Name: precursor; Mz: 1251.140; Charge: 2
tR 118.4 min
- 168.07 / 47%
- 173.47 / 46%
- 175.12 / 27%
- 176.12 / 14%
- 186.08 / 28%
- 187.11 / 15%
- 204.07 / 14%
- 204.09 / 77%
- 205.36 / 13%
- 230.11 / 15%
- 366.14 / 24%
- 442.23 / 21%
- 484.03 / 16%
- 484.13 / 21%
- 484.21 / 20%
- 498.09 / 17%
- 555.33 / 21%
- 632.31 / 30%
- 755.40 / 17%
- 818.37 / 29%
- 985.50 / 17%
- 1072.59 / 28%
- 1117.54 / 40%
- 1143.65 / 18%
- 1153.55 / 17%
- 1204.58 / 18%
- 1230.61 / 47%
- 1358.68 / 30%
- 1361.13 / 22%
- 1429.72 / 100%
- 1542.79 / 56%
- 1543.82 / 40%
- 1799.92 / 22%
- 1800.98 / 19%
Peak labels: 175.12 [y1], 632.31 [y5], 1117.54 [y9], 1230.61 [y10], 1358.68 [y11], 1429.72 [y12], 1542.79 [y13], 1799.92 [y15], 1072.59 [b10], 1143.65 [b11], 442.23 [b5-H2O], 555.33 [b6-H2O], 755.40 [b8-H2O]
Plausible peptides:
  STISALEAK[Carboxymethyl]IAQLEEQVEQEAR (prob. 0.40)
  another sequence or form (prob. 0.60)
Precursor neutral mass: 2500.265 Da

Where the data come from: The analysed material came from Sus scrofa. Sample conditions: material: small intestinal submucosa; treatment: decellularized (commercial). Peptides were produced with trypsin as the protease. Tandem mass spectra were obtained on Orbitrap Fusion.